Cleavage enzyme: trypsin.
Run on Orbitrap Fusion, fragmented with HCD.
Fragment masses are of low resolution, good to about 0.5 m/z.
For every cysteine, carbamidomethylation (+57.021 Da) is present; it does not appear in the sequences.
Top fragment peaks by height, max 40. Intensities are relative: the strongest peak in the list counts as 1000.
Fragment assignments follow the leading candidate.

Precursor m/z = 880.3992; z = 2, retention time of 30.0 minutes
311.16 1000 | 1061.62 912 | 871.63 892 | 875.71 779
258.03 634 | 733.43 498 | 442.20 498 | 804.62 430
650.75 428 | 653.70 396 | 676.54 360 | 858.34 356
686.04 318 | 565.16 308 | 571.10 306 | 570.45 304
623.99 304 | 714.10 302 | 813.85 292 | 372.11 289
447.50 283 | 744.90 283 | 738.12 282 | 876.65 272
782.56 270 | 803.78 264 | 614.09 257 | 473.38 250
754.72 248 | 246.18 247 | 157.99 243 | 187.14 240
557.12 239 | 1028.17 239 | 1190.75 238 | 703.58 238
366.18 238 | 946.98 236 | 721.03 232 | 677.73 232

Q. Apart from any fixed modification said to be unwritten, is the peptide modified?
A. Yes, it is modified: cyclisation to pyroglutamate on the N-terminus.

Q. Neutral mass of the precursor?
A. Multiplying (m/z − 1.00728) by 2 gives a neutral mass of 1758.784 Da.

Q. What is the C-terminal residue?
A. R = arginine.

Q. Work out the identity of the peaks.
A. 246.18 y2; 311.16 b3; 442.20 b4; 570.45 b5; 733.43 y6; 804.62 y7; 871.63 p-H2O++; 875.71 y8; 876.65 y8 isotope; 1061.62 y10; 1190.75 y11

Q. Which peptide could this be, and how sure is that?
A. [Gln->pyro-Glu]-QAQMQEGEAAETEKAR [99%]

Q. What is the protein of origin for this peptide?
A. DUF502 domain-containing protein (TK0001_1291, A0A2N9AKT1), residues 258 to 273; the same sequence is also encoded elsewhere (other genes: 1).

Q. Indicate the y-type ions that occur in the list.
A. y2, y6, y7, y8, y10 and y11.

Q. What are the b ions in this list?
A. b3, b4 and b5.